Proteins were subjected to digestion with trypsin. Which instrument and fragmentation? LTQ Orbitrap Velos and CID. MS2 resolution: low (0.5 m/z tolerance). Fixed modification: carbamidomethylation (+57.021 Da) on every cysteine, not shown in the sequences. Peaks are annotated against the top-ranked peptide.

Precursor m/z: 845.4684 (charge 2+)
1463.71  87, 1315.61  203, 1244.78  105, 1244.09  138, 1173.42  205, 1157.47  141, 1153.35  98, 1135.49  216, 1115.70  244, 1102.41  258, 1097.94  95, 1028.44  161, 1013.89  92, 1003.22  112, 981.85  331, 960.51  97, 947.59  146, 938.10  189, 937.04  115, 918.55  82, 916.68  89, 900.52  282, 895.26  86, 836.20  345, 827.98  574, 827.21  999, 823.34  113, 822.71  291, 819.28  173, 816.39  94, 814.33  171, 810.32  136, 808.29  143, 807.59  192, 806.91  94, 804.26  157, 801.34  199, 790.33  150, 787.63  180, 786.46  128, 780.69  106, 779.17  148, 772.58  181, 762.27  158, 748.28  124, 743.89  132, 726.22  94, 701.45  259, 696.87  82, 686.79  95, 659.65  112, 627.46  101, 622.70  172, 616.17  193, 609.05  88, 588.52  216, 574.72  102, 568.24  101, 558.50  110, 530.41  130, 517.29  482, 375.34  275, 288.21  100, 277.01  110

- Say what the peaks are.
  y5 (517.29) | precursor-H2O++ (836.20) | y10 (900.52) | y3 (375.34) | y7 (701.45) | b12 (1102.41) | y12 (1115.70) | y6 (588.52) | b15 (1315.61) | y8 (772.58) | y11 (1028.44) | a8 (762.27) | b8 (790.33) | y12++ (558.50) | b14 (1244.78) | y2 (288.21) | y16 (1463.71) | b10 (918.55) | y15++ (696.87)

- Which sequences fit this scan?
  1) IIAGGYSQGAALAAASIR 99%

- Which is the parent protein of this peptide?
  Cutinase (BN1723_010785, A0A0G4L190), residues 134 to 151; it is shared, with other genes numbering 3.

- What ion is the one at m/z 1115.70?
  You are looking at y12 at m/z 1115.70, which corresponds to the last 12 residues (SQGAALAAASIR), charge 1+.

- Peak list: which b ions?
  b8, b10, b12, b14 and b15.